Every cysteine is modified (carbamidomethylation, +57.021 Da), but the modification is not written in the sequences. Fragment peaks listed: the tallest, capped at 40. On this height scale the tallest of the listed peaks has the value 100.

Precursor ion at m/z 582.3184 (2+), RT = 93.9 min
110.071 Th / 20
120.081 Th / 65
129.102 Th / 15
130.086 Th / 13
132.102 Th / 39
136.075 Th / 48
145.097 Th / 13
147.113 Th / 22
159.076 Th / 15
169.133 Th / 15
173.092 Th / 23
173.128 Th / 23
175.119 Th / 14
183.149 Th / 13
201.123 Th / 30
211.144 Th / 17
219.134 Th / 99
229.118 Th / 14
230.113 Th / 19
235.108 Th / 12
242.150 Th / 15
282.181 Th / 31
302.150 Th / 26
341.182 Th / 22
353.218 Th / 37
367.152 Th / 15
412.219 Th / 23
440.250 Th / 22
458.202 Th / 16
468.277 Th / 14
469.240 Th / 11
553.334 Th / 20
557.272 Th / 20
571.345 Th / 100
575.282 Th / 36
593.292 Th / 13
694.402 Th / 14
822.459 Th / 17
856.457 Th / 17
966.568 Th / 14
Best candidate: ATFSSVPLAASI - 85%; else something else - 15%
PTMs: none
Molecular formula: C53H86N12O17
Monoisotopic mass: 1162.6234 Da
Mass error: -1.0 ppm
Explained intensity: 64%
Backbone bonds with an ion: 4 of 11
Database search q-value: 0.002
Source protein: Basement membrane-specific heparan sulfate proteoglycan core protein (HSPG2, P98160)
Residues: 1495-1506
Taxon: Homo sapiens
Observed mass: 1162.622 Da
Assignments: [(120.081, "immonium F"), (132.102, "y1"), (145.097, "a2"), (159.076, "internal AS"), (173.092, "b2"), (183.149, "internal PL-CO"), (201.123, "y2-H2O"), (211.144, "internal PL"), (219.134, "y2"), (230.113, "internal AAS"), (235.108, "internal FS"), (282.181, "internal PLA"), (302.150, "b3-H2O"), (353.218, "internal PLAA"), (440.250, "internal PLAAS"), (553.334, "y6-H2O"), (571.345, "y6"), (575.282, "b6-H2O"), (593.292, "b6"), (856.457, "b9-H2O")]

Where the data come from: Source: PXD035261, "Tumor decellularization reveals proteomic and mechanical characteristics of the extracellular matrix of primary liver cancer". Taxon: Homo sapiens. Proteolysis was carried out with trypsin. Fragment spectra were generated by HCD and measured on Orbitrap Fusion Lumos.